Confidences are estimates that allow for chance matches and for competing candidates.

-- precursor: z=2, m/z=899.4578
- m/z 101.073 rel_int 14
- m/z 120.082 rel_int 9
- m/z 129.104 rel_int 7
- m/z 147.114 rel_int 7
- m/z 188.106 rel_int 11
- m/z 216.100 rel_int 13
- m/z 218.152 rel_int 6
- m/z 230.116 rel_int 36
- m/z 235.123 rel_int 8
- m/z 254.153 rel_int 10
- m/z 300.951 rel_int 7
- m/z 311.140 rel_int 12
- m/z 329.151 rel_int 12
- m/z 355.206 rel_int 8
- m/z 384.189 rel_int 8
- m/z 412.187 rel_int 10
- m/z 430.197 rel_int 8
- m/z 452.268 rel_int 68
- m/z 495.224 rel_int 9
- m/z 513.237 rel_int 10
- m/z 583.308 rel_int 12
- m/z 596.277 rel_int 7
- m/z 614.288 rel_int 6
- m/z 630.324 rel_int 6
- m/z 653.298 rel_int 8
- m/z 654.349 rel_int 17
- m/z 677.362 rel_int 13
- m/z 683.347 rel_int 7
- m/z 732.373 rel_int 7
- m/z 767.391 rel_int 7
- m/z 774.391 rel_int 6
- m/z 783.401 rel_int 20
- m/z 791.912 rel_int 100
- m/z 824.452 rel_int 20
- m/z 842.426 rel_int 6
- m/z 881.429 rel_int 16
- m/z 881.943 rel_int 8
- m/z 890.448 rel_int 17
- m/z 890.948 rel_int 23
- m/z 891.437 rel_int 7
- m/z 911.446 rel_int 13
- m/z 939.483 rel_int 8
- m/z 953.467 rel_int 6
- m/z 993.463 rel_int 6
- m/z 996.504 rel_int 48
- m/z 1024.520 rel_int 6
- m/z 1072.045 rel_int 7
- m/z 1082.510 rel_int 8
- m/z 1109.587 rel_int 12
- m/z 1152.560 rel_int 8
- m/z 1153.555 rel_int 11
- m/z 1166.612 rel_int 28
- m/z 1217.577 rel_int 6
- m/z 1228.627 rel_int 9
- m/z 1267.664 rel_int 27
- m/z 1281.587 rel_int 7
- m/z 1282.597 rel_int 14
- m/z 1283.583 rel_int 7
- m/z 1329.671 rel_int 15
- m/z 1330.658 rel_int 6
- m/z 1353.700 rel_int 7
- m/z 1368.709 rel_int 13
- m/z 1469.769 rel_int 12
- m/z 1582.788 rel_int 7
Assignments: 101.073 Q immonium, 129.104 y1-H2O, 147.114 y1, 218.152 y2, 230.116 int. QT, 235.123 int. PH, 311.140 b3-H2O, 329.151 b3, 412.187 b4-H2O, 430.197 b4, 452.268 y4, 513.237 b5-H2O, 583.308 y5, 614.288 b6-H2O, 654.349 y6, 824.452 y8, 890.448 precursor-H2O++, 890.948 precursor-NH3++, 939.483 y9, 996.504 y10, 1109.587 y11, 1166.612 y12, 1267.664 y13, 1368.709 y14, 1469.769 y15
Putative peptide: EAQTTTGLGDGIAMPHAK 0.99
Formula: C75H124N22O27S
Intensity explained: 50%
Order taken from the database: E1-Q3, G11-I12, P15-H16

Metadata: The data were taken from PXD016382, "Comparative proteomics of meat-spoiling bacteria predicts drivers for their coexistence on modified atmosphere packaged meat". Sample details: material: bacterial cells; medium: meat simulation medium; time: exponential growth phase. For digestion, trypsin was used. Spectra were acquired by HCD fragmentation; the instrument was Q Exactive HF-X.